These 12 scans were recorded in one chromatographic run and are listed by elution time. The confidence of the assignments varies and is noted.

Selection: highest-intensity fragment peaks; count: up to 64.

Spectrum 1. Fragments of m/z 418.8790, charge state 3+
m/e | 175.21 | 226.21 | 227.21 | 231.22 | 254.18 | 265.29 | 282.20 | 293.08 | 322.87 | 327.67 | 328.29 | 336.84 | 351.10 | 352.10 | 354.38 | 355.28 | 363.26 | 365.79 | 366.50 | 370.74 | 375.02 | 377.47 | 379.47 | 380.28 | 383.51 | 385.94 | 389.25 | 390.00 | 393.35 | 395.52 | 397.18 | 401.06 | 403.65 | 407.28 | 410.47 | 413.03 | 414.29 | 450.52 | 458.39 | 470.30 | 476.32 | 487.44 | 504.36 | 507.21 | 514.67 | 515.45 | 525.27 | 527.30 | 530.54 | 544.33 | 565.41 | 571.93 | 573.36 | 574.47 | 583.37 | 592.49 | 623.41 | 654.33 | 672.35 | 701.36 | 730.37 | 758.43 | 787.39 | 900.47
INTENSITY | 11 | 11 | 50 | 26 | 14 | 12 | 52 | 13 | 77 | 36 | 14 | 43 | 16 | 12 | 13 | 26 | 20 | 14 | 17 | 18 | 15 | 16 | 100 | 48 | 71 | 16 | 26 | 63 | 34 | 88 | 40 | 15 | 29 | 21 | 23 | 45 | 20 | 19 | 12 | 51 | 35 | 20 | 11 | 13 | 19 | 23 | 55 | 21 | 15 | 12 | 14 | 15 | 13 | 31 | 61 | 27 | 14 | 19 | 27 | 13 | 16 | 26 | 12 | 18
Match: [Carbamidomethyl]-SHDKFLDKHA
P(correct): 40%
Not ruled out: SH[Carbamidomethyl]DKFLDKHA, probability 35%
Localization is not certain.
Fragment annotation (best match):
227.21,y2
355.28,y3
470.30,y4
730.37,y6
365.79,y6^2
487.44,y8^2
282.20,b2
397.18,b3
525.27,b4
672.35,b5
336.84,b5^2
393.35,b6^2
900.47,b7
654.33,b5-18
327.67,b5-18^2
574.47,b9-18^2
254.18,a2
583.37,y5 or b9^2
413.03,parent-18^3

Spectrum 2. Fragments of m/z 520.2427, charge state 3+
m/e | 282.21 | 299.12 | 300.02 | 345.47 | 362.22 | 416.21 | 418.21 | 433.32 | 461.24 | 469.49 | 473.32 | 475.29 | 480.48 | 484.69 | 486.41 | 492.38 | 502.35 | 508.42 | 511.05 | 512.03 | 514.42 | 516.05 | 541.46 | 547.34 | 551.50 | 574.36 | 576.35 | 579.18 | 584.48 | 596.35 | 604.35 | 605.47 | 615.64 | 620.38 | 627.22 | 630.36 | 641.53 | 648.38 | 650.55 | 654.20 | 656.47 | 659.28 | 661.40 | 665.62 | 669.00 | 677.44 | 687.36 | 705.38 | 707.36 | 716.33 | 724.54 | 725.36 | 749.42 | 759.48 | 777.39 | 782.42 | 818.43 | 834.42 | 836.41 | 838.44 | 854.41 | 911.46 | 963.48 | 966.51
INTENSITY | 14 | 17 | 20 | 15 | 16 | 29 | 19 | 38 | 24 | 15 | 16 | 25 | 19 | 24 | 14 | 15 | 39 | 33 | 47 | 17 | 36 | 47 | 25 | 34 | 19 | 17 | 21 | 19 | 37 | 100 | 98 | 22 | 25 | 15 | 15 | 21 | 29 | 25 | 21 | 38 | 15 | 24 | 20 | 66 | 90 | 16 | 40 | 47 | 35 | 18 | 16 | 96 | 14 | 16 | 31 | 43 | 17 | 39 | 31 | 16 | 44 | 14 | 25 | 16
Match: [Carbamidomethyl]-GRFGETEEYNTAK
P(correct): 40%
Not ruled out: GRFGE[Carbamidomethyl]TEEYNTAK, probability 20%
Localization is not certain.
Fragment annotation (best match):
433.32,y4
596.35,y5
725.36,y6
854.41,y7
475.29,b4
604.35,b5
705.38,b6
834.42,b7
963.48,b8
416.21,y4-17
473.32,b8-18^2
576.35,a5
514.42,parent-18^3
605.47,b5 M+1

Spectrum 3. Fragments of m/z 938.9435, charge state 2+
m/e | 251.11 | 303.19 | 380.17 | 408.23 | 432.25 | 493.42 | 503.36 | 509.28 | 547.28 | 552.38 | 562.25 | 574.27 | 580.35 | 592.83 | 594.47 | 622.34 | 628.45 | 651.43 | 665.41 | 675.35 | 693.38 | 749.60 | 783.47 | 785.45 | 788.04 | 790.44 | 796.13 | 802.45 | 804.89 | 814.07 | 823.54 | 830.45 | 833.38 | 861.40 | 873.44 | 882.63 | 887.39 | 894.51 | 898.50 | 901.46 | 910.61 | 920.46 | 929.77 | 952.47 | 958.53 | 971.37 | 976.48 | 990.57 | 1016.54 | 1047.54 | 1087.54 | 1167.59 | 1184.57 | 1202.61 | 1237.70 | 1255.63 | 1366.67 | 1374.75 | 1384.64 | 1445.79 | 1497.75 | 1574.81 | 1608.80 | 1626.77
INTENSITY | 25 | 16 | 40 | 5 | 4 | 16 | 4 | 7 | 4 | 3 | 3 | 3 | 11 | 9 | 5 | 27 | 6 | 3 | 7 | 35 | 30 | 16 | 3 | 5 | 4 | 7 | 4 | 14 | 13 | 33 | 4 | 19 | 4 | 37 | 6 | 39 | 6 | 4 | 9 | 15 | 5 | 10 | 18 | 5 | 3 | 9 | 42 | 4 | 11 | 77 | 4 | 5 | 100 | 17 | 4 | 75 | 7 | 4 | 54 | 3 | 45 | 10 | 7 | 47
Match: not identified

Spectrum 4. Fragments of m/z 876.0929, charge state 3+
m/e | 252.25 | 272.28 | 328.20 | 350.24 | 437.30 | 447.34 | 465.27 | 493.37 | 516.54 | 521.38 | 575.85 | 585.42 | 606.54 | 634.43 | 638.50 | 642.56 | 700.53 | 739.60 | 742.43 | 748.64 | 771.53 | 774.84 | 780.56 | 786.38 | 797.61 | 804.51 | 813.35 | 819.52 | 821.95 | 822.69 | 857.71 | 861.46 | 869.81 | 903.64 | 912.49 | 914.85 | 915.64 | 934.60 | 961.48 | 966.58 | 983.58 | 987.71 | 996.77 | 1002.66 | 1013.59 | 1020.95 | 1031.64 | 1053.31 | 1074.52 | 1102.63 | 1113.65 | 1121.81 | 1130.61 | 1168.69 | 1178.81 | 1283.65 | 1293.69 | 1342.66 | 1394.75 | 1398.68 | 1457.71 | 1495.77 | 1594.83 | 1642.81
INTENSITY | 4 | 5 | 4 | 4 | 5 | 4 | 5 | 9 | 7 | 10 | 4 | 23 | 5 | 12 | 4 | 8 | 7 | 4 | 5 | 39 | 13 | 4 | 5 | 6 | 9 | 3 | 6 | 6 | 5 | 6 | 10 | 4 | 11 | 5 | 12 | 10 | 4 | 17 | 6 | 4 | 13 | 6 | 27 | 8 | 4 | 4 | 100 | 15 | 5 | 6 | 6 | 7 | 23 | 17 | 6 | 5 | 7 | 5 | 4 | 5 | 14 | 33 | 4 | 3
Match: AVVNHLYDAFPDDHPYADLTVPR via the M+1 peak
P(correct): 99%
Not ruled out: n/a
Modifications: none | Order not shown by the fragments: A1-V3, L19-V21, P22-R23
Fragment annotation:
272.28,y2
585.42,y5
700.53,y6
771.53,y7
934.60,y8
1031.64,y9
516.54,y9^2
1168.69,y10
1283.65,y11
642.56,y11^2
1398.68,y12
1495.77,y13
748.64,y13^2
1642.81,y14
821.95,y14^2
857.71,y15^2
914.85,y16^2
996.77,y17^2
1053.31,y18^2
1121.81,y19^2
1178.81,y20^2
521.38,b5
634.43,b6
797.61,b7
912.49,b8
983.58,b9
1130.61,b10
1342.66,b12
1457.71,b13
1594.83,b14
1020.95,b18^2
1013.59,y9-18
739.60,y13-18^2
987.71,y17-18^2
252.25,b3-18
966.58,b9-17
1113.65,b10-17
493.37,a5
1102.63,a10
869.81,parent-18^3

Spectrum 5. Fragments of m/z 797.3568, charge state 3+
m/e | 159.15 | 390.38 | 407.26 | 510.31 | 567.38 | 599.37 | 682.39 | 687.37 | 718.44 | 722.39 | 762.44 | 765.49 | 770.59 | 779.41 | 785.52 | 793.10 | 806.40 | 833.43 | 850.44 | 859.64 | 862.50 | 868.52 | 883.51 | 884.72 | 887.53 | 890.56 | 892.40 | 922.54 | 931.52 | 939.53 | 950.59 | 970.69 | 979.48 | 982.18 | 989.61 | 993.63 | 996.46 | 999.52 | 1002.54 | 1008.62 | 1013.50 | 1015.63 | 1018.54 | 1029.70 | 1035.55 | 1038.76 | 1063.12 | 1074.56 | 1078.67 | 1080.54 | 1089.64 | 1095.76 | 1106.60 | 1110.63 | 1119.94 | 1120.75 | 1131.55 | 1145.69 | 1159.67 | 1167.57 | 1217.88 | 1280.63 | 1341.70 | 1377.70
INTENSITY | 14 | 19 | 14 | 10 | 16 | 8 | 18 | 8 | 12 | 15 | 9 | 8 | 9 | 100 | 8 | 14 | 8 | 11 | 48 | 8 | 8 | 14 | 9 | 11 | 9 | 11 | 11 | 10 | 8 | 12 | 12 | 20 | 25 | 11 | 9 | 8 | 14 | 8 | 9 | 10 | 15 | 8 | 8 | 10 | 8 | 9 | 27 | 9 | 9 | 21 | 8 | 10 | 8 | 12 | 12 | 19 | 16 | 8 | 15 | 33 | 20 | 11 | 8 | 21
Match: GYWVDNDYPLSTEAPD[Carbamidomethyl]FTSR
P(correct): 65%
Not ruled out: n/a
Fragment annotation:
510.31,y4
682.39,y5
779.41,y6
390.38,y6^2
850.44,y7
979.48,y8
1080.54,y9
1167.57,y10
1280.63,y11
1377.70,y12
407.26,b3
1013.50,b8
1110.63,b9
806.40,b14^2
996.46,b8-17
833.43,y7-17 or b7-17
159.15,imm(W)

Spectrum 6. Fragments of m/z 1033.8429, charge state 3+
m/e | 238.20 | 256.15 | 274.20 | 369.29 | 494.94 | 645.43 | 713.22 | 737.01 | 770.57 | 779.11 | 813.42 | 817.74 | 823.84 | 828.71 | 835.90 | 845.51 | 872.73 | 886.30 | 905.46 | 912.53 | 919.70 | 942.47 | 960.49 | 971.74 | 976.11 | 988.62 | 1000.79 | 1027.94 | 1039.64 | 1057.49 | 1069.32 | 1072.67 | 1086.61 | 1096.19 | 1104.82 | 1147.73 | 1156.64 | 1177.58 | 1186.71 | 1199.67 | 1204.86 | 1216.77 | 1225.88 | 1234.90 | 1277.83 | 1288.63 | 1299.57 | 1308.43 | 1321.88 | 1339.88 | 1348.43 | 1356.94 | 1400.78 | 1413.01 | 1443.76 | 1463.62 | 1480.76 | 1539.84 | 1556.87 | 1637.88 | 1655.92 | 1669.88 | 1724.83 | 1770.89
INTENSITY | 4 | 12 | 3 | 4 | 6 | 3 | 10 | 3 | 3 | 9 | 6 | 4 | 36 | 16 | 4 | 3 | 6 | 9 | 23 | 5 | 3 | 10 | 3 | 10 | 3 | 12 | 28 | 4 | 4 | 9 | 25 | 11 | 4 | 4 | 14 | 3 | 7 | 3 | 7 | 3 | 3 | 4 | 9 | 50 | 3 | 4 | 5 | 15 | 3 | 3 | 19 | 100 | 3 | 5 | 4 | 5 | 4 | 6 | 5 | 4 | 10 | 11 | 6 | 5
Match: ATTLPFPYAHGGDDVPGSVIDTIEANRER via the M+1 peak
P(correct): 99%
Not ruled out: n/a
Modifications: none | Order not shown by the fragments: A1-T2, P7-Y8, G12-D13, P16-V19, I20-D21, T22-E24, A25-R29
Fragment annotation:
645.43,y5
988.62,y8
494.94,y8^2
1216.77,y10
1556.87,y14
779.11,y14^2
1655.92,y15
828.71,y15^2
1770.89,y16
886.30,y16^2
1000.79,y19^2
1069.32,y20^2
1104.82,y21^2
737.01,y21^3
1234.90,y23^2
823.84,y23^3
1308.43,y24^2
872.73,y24^3
1356.94,y25^2
1463.62,y27^2
274.20,b3
1156.64,b11
1443.76,b14
1086.61,y9-17
1199.67,y10-17
1539.84,y14-17
1637.88,y15-18
1225.88,y23-18^2
256.15,b3-18
369.29,b4-18
713.22,y20^3 or b14-18^2
971.74,y18^2 or y8-17

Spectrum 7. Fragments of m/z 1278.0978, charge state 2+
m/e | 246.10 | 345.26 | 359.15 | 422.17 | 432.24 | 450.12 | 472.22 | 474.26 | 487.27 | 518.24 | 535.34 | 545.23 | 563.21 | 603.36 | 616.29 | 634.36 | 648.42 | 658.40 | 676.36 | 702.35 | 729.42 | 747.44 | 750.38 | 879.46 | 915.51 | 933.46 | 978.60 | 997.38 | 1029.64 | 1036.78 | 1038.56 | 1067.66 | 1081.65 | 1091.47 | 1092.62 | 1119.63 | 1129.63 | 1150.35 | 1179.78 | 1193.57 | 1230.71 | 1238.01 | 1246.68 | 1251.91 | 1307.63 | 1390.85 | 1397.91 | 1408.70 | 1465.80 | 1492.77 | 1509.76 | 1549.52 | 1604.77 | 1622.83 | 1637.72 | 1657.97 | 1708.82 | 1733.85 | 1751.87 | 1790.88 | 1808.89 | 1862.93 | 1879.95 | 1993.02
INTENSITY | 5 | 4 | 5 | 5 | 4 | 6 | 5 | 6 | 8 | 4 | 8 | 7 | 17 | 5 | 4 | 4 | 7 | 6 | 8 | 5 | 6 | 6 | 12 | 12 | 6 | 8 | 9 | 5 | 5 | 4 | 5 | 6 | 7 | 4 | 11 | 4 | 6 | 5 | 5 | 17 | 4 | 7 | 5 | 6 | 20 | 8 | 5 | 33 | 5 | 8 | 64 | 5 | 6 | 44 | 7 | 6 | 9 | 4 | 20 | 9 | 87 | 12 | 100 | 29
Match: TGMC[Carbamidomethyl]LIAGEITTNTNVEFEEVAR
P(correct): 90%
Not ruled out: n/a
Modifications: carbamidomethylation on C4 | Order not shown by the fragments: T1-C4, A22-R23
Fragment annotation:
246.10,y2
345.26,y3
474.26,y4
603.36,y5
750.38,y6
879.46,y7
978.60,y8
1092.62,y9
1193.57,y10
1307.63,y11
1408.70,y12
1509.76,y13
1622.83,y14
1751.87,y15
1808.89,y16
1879.95,y17
1993.02,y18
450.12,b4
563.21,b5
676.36,b6
747.44,b7
933.46,b9
1492.77,y13-17
1604.77,y14-18
1733.85,y15-18
1790.88,y16-18
1862.93,y17-17
432.24,b4-18
545.23,b5-18
658.40,b6-18
729.42,b7-18
915.51,b9-18
1129.63,b11-18
1230.71,b12-18
422.17,a4
535.34,a5
648.42,a6
1119.63,a11

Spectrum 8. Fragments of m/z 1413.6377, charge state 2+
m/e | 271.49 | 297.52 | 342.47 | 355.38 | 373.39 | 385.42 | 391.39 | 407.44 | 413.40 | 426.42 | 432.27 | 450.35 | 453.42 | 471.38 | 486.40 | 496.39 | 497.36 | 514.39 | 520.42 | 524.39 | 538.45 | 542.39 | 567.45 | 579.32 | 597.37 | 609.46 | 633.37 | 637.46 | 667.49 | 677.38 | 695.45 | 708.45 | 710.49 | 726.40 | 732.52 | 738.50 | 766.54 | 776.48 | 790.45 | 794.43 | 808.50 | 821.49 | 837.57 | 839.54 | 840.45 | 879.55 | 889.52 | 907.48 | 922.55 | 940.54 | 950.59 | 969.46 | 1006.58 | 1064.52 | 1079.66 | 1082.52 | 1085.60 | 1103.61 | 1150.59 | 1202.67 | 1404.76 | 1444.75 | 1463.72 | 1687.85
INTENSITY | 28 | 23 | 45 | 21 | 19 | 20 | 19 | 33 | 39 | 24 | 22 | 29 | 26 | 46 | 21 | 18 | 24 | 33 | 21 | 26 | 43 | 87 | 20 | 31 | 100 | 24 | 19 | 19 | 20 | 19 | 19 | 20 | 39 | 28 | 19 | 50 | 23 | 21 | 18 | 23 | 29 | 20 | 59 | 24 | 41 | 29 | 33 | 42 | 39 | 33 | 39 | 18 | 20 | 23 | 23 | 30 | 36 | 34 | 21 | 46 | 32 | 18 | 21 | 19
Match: AAGAAAEPVVLEGDETYVLENEFGSDGD via the M+1 peak
P(correct): 99%
Not ruled out: n/a
Modifications: none | Order not shown by the fragments: A1-A5, P8-V9, G13-V18, G24-D28
Fragment annotation:
450.35,y5
597.37,y6
726.40,y7
840.45,y8
969.46,y9
1082.52,y10
342.47,b5
413.40,b6
542.39,b7
738.50,b9
837.57,b10
950.59,b11
1079.66,b12
432.27,y5-18
579.32,y6-18
708.45,y7-18
1064.52,y10-18
524.39,b7-18
385.42,a6
514.39,a7
710.49,a9

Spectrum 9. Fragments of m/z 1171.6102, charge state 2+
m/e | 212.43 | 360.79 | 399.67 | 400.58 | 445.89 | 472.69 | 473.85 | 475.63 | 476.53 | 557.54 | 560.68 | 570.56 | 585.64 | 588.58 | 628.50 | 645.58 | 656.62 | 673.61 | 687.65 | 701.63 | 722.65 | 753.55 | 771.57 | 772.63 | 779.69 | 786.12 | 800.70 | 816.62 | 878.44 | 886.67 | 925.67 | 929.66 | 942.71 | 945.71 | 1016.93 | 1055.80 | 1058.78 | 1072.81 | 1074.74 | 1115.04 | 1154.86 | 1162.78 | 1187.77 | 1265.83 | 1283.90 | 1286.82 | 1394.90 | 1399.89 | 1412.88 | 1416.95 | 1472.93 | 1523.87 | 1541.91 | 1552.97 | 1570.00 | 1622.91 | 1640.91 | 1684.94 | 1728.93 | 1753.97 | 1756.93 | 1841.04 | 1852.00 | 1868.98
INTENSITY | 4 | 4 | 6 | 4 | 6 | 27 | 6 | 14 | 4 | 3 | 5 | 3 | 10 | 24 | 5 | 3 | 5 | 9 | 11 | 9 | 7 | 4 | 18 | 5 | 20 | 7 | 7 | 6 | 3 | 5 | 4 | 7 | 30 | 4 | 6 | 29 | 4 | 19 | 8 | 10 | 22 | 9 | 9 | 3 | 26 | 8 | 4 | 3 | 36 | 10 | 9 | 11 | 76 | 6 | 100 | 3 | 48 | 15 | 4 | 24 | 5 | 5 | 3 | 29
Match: IPVYDLVEEEVIYGHLPAER via the M+1 peak
P(correct): 99%
Not ruled out: n/a
Modifications: none | Order not shown by the fragments: P2-V3, P17-R20
Fragment annotation:
472.69,y4
585.64,y5
722.65,y6
779.69,y7
942.71,y8
1055.80,y9
1154.86,y10
1283.90,y11
1412.88,y12
1541.91,y13
771.57,y13^2
1640.91,y14
1753.97,y15
1868.98,y16
1016.93,y17^2
1115.04,y19^2
588.58,b5
701.63,b6
800.70,b7
929.66,b8
1058.78,b9
1187.77,b10
1286.82,b11
1399.89,b12
1756.93,b15
925.67,y8-17
1265.83,y11-18
1394.90,y12-18
1523.87,y13-18
1622.91,y14-18
570.56,b5-18
560.68,a5
673.61,a6
473.85,y4 M+1

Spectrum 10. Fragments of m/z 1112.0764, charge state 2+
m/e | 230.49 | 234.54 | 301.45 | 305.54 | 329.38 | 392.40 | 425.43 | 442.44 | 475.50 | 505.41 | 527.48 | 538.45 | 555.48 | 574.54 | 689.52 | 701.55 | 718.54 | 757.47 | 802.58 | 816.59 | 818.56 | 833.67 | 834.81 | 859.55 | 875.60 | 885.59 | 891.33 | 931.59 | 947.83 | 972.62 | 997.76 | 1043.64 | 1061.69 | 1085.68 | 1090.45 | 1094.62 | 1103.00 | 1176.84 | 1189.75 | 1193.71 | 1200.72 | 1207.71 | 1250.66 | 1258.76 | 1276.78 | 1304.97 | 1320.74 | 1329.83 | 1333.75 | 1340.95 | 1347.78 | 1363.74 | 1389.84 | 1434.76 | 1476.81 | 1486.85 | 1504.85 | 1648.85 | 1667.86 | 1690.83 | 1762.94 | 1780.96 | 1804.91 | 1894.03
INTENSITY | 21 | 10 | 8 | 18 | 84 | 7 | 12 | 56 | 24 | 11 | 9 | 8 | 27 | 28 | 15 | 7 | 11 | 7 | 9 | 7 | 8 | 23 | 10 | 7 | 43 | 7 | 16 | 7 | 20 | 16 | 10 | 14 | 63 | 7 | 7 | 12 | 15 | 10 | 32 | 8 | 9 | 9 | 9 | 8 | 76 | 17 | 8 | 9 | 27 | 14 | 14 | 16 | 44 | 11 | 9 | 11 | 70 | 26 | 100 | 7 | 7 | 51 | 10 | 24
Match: NDVLLYDISKWGEDVGIASK via the M+1 peak
P(correct): 99%
Not ruled out: n/a
Modifications: none | Order not shown by the fragments: N1-V3, S19-K20
Fragment annotation:
234.54,y2
305.54,y3
475.50,y5
574.54,y6
689.52,y7
818.56,y8
875.60,y9
1061.69,y10
1189.75,y11
1276.78,y12
1389.84,y13
1504.85,y14
1667.86,y15
1780.96,y16
891.33,y16^2
1894.03,y17
947.83,y17^2
329.38,b3
442.44,b4
555.48,b5
718.54,b6
833.67,b7
1347.78,b11
1648.85,b14
1804.91,b16
1043.64,y10-18
1258.76,y12-18
1486.85,y14-18
1762.94,y16-18
425.43,b4-17
538.45,b5-17
701.55,b6-17
816.59,b7-17
1329.83,b11-18
301.45,a3
527.48,a5
1103.00,parent-18^2

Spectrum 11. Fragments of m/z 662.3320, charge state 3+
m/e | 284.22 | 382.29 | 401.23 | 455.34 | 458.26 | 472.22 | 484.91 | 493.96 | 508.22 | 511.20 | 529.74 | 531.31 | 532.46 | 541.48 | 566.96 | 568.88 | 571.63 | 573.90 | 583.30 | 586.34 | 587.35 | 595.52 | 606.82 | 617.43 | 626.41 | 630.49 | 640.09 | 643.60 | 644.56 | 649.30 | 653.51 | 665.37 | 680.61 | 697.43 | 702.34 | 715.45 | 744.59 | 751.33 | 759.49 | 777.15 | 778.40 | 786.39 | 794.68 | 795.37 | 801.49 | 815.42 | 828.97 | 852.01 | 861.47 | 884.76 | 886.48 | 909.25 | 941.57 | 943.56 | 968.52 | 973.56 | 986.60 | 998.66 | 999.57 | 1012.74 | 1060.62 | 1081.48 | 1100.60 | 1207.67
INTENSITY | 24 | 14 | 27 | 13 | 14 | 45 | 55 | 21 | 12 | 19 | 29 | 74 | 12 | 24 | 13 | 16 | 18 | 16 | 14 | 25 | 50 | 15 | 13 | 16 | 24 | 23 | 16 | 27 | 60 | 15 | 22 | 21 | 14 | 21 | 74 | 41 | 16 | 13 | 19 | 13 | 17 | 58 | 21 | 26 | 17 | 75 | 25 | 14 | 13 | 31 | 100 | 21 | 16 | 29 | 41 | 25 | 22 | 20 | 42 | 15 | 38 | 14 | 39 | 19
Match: [Carbamidomethyl]-ADTIQEAVTLALDDAPER
P(correct): 55%
Not ruled out: AD[Carbamidomethyl]TIQEAVTLALDDAPER, probability 15%
Localization is not certain.
Fragment annotation (best match):
401.23,y3
472.22,y4
587.35,y5
702.34,y6
815.42,y7
886.48,y8
999.57,y9
1100.60,y10
458.26,b4
586.34,b5
715.45,b6
786.39,b7
986.60,b9
493.96,b9^2
697.43,b6-18
968.52,b9-18
484.91,b9-18^2
541.48,b10-18^2

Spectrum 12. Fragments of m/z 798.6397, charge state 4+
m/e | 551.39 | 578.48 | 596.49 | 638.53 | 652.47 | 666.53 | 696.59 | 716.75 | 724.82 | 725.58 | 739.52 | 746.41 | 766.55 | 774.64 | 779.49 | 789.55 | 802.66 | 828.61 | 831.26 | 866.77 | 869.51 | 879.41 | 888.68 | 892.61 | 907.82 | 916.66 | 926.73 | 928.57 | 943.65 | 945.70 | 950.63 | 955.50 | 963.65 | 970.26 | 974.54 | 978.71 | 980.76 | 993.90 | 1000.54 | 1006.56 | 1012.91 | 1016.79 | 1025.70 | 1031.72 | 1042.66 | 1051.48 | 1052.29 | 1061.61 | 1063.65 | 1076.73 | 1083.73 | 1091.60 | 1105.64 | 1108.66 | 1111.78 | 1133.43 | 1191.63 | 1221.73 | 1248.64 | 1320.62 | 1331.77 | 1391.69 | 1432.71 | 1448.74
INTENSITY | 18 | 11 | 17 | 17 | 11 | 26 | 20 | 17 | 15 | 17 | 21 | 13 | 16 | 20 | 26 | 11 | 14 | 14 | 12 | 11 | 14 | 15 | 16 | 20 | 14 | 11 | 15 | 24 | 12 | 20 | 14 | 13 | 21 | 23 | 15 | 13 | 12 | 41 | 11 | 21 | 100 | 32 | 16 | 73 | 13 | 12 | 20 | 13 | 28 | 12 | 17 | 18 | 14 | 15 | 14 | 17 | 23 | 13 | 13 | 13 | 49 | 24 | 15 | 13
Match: VGGGSLEERVDFGLDLVAEGGAH[Carbamidomethyl]EFGDVFR
P(correct): 20%
Not ruled out: VGGGSLEERVDFGLDLVAE[Carbamidomethyl]GGAHEFGDVFR, probability 15%; VGGGSLEERVDFGLDLVAEGGAHEFGD[Carbamidomethyl]VFR, probability 10%; VGGGSLEERVDFGLDLVAEGGAHE[Carbamidomethyl]FGDVFR, probability 5%
Localization is not certain.
Fragment annotation (best match):
869.51,y7
1063.65,y8
1191.63,y10
596.49,y10^2
1248.64,y11
1448.74,y13
831.26,y15^2
888.68,y16^2
993.90,y27^3
1012.91,y28^3
1031.72,y29^3
652.47,b13^2
766.55,b15^2
907.82,b18^2 or y24^3

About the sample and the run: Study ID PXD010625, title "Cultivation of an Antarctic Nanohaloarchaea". Sample details: run type: fraction series; organism: Candidatus Nanohaloarchaeum antarcticus with Halorubrum lacusprofundi (enrichment co-culture); material: cells (whole cell protein extract); extract: SDS-PAGE gel slice, in-gel trypsin digest; fraction: gel slice below 52 kDa. Proteolytic enzyme: trypsin. Measured on Orbitrap Fusion Lumos. Fragment m/z values are accurate only to about 0.5.